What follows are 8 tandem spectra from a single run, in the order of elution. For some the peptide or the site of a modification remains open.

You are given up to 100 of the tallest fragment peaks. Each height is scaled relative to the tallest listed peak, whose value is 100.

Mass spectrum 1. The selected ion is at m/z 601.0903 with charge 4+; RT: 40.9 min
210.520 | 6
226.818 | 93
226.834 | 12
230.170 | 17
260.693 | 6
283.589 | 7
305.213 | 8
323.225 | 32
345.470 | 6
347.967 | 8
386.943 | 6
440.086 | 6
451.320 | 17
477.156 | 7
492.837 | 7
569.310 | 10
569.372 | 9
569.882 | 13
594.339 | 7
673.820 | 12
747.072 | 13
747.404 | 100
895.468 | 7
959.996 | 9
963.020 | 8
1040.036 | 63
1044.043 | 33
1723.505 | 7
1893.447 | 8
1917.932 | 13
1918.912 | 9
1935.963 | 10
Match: no peptide assigned

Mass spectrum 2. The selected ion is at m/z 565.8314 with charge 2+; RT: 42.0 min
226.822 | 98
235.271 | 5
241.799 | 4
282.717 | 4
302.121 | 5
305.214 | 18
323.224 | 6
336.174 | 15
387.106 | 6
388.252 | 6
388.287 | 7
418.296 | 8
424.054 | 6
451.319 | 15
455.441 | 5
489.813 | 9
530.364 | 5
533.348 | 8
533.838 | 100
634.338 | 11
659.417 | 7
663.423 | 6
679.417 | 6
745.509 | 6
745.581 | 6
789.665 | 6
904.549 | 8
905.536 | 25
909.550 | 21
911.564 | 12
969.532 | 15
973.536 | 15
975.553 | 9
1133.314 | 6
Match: unassigned

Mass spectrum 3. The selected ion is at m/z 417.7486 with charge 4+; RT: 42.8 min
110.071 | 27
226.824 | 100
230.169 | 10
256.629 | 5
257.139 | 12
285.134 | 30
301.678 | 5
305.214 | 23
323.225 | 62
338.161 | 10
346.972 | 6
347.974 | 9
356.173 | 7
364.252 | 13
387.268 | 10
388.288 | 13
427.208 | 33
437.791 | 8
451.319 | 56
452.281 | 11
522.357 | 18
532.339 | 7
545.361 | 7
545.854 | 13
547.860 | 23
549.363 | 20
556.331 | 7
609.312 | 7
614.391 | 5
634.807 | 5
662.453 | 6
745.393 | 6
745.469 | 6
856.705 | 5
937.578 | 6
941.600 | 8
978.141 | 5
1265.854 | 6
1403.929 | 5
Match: unknown

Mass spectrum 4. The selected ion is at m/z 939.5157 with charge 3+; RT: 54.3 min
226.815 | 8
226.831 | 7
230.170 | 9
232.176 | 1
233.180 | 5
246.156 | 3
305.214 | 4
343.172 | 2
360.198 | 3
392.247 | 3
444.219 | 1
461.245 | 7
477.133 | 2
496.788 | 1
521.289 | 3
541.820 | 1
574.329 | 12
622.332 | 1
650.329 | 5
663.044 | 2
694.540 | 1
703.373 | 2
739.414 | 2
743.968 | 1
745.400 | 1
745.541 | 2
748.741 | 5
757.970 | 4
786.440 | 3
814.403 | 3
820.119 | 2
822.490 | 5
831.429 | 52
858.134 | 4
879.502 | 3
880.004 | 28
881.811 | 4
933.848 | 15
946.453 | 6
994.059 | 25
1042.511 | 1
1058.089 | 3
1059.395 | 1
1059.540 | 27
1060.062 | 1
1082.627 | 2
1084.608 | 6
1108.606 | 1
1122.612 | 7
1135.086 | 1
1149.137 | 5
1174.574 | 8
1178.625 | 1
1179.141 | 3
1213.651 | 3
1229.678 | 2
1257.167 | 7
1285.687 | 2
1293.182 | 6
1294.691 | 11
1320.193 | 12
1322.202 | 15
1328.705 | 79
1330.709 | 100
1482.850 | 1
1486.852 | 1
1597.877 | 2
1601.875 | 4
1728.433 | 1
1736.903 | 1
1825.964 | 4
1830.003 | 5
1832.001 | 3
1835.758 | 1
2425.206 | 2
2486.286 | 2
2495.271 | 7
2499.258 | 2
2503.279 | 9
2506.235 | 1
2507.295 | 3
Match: not identified

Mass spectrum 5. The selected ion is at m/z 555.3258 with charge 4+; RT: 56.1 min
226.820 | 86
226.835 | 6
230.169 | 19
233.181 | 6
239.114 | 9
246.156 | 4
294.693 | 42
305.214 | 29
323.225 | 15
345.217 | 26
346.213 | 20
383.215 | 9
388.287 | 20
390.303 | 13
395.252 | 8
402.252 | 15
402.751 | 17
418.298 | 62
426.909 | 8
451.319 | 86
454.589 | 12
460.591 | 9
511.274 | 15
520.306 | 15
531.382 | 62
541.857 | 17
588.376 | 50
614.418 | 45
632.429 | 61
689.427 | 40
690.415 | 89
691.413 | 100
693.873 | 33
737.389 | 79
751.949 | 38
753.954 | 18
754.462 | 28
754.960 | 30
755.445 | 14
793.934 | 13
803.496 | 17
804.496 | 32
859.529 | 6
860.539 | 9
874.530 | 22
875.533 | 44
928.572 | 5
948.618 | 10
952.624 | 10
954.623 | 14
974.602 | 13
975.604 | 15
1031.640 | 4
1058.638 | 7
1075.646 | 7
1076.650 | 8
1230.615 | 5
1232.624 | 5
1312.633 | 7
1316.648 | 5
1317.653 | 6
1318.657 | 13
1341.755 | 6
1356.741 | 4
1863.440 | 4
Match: [TMTpro]-LLTLSGEQK[TMTpro]EQHAR [95%]
Molecular formula: C84[13C]14H166N24[15N]4O29; Error: +0.6 ppm; Intensity explained: 28%; Taxon: Bdellovibrio bacteriovorus
Assignments: y(2) at 246.156; y(3) at 383.215; y(4) at 511.274; y(9)(2+) at 693.873; y(10)(2+) at 737.389; y(11)(2+) at 793.934; b(1) at 418.298; b(2) at 531.382; b(3) at 632.429; b(3)-H2O at 614.418; a(1) at 390.303; whole tag at 305.214
Another precursor seems to contribute: [TMTpro]-GTGLGLAVTHK[TMTpro], 3+, precursor 554.68. Ions: y(1) at 451.319; b(3) at 520.306; y(2) at 588.376; y(3) at 689.427; b(6) at 803.496; y(5) at 859.529; b(7) at 874.530

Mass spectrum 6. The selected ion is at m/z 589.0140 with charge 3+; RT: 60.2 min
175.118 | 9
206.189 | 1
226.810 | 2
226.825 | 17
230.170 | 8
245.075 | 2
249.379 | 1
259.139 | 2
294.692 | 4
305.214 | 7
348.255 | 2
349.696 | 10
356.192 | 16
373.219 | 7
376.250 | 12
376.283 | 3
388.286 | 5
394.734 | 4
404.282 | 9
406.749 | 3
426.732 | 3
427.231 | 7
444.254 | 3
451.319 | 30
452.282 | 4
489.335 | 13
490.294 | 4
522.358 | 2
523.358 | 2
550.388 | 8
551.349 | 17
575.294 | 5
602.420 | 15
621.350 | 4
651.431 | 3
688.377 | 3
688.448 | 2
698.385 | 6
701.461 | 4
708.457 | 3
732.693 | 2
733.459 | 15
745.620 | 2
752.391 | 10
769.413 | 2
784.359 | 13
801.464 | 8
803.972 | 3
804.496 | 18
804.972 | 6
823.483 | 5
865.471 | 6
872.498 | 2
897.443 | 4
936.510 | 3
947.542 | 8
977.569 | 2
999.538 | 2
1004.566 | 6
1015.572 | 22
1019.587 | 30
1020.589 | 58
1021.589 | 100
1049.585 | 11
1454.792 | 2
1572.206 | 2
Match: [TMTpro]-ASGTMLAQLHK[TMTpro] [90%]
Molecular formula: C65[13C]14H135N17[15N]4O21S; Error: -0.7 ppm; Intensity explained: 14%; Taxon: Bdellovibrio bacteriovorus
Assignments: y(1) at 451.319; y(2)(2+) at 294.692; y(3) at 701.461; b(1) at 376.250; b(4) at 621.350; b(5) at 752.391; b(6) at 865.471; b(7) at 936.510; y(4)-NH3(2+) at 406.749; a(1) at 348.255; whole tag at 305.214
Another precursor seems to contribute: [TMTpro]-ALIMAPTR, 2+, precursor 588.86. Ions: y(1) at 175.118; y(3) at 373.219; y(4) at 444.254; b(2) at 489.335; y(5) at 575.294; b(3) at 602.420; y(6) at 688.377; b(4) at 733.459; y(7) at 801.464; b(5) at 804.496

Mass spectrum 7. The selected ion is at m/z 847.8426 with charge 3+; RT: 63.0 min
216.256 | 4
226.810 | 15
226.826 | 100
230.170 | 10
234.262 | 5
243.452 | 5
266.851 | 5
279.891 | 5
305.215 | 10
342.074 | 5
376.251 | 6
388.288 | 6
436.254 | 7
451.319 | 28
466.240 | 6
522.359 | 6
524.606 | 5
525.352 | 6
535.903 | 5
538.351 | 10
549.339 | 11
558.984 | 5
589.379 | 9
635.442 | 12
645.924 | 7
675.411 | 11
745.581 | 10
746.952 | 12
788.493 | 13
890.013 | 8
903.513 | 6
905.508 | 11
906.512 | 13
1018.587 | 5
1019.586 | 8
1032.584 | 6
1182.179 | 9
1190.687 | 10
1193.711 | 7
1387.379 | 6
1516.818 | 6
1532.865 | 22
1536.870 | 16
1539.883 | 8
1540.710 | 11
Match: [TMTpro]-AK[TMTpro]LQGALSDTQGQLAK[TMTpro] [98%]
Molecular formula: C93[13C]21H196N24[15N]6O33; Error: -1.9 ppm; Intensity explained: 21%; Taxon: Bdellovibrio bacteriovorus
Assignments: y(1) at 451.319; y(2) at 522.359; y(3) at 635.442; b(1) at 376.251; b(4)(2+) at 525.352; b(6)(2+) at 589.379; b(7)(2+) at 645.924; b(9)(2+) at 746.952; b(12)(2+) at 890.013; whole tag at 305.215

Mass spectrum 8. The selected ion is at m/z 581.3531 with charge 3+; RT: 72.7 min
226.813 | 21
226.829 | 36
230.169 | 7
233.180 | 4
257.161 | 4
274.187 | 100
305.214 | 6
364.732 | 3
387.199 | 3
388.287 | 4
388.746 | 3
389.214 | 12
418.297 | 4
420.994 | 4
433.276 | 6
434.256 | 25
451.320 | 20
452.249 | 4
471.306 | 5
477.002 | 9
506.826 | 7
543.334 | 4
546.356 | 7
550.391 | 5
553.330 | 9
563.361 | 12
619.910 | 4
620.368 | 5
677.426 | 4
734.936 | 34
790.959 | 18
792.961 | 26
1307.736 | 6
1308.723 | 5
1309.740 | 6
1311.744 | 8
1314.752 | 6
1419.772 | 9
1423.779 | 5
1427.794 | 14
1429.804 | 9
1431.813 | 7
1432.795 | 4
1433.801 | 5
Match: [TMTpro]-GK[TMTpro]FALLDDVR [85%]
Molecular formula: C67[13C]14H134N16[15N]4O21; Error: -0.5 ppm; Intensity explained: 38%; Taxon: Bdellovibrio bacteriovorus
Assignments: y(2) at 274.187; y(3) at 389.214; b(3)(2+) at 471.306; b(4)(2+) at 506.826; b(5)(2+) at 563.361; b(6)(2+) at 619.910; b(7)(2+) at 677.426; b(8)(2+) at 734.936; y(2)-NH3 at 257.161; whole tag at 305.214

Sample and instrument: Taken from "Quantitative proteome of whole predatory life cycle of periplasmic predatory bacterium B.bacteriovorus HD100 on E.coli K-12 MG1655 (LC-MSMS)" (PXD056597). Organism(s): Bdellovibrio bacteriovorus HD100. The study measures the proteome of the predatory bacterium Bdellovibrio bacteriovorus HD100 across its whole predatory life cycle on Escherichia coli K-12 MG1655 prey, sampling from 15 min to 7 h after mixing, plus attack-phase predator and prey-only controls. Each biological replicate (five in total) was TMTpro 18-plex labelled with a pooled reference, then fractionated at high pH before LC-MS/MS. The sample: strain: HD100 and K-12 MG1655; material: cell pellet; genotype: wild type; medium: Ca/HEPES buffer. The digestion used trypsin. Instrument used: Orbitrap Fusion Lumos.